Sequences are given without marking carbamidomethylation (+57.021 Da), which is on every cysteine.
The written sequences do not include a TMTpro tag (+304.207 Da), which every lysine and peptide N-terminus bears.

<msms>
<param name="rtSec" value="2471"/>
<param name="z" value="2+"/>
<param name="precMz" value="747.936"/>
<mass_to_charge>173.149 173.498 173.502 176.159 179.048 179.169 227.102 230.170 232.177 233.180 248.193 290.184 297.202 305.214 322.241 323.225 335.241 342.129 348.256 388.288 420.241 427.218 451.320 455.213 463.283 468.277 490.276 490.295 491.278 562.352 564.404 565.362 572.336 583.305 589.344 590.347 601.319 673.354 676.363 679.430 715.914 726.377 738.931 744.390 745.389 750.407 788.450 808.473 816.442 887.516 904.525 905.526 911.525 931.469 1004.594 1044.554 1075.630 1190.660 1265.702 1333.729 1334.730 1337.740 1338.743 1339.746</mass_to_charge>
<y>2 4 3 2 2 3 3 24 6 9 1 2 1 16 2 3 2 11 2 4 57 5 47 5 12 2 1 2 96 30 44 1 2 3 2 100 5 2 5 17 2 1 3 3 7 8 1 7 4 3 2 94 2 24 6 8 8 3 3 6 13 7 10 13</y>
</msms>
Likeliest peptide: DAVPEDIK, very high, 99%
Mods: only the fixed ones
Chemical formula: C54[13C]14H113N11[15N]4O21
Share of listed intensity explained: 77%
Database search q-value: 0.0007
Residues whose order the peaks leave open: none
Assigned peaks:
451.320: y1
564.404: y2
679.430: y3
808.473: y4
905.526: y5
1004.594: y6
1075.630: y7
420.241: b1
491.278: b2
590.347: b3
816.442: b5
931.469: b6
1044.554: b7
887.516: y5-H2O
572.336: b3-H2O
463.283: a2
562.352: a3
788.450: a5
738.931: precursor-H2O^2
227.102: int(PE)
342.129: int(PED)
455.213: int(PEDI)
305.214: intact tag

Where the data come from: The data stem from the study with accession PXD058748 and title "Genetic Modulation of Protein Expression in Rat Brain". The sample material stems from Rattus norvegicus. Proteins were digested with trypsin. Peptides were fragmented with HCD and the spectra were recorded on Orbitrap Fusion.